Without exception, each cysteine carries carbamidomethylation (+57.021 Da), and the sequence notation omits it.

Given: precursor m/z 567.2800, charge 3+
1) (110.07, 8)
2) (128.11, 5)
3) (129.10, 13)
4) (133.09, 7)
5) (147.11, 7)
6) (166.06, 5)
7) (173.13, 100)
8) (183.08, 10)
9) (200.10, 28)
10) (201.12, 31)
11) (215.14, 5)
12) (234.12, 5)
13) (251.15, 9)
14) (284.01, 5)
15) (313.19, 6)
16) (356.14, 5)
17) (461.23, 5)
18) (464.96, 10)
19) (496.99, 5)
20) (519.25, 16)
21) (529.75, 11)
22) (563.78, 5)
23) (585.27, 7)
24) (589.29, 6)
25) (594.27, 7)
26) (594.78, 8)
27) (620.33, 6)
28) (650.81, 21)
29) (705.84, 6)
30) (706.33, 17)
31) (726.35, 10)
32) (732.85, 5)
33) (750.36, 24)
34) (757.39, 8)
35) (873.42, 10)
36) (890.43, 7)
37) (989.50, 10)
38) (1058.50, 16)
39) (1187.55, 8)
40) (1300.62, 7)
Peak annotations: a2 = 173.13 | b2 = 201.12 | int. AQ = 200.10 | y13++ = 750.36 | y11++ = 650.81 | y12-NH3++ = 706.33 | y9 = 1058.50 | y1-H2O = 129.10 | y9++ = 529.75 | y7 = 873.42 | y6 = 726.35 | y10 = 1187.55 | y10++ 13C = 594.78 | imm H = 110.07 | y10-H2O++ = 585.27 | y10++ = 594.27 | y11 = 1300.62 | y1 = 147.11 | y12-H2O++ = 705.84 | y5 = 589.29 | int. AQL = 313.19 | b13-H2O++ = 732.85 | y4 = 461.23
Sequences that fit:
* TVAQLEGQFHQENAK	0.90
Modified residues: none
Molecular formula: C73H114N22O25
Mass error: -8.4 ppm
Bond coverage: 9 of 14
Protein: KN motif and ankyrin repeat domain-containing protein 4 (KANK4, Q5T7N3)
Taxon: Homo sapiens
Order taken from the database: T1-V2, A3-Q4, G7-Q8, E12-A14

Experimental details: This one is from Homo sapiens. The spectra were recorded with HCD fragmentation.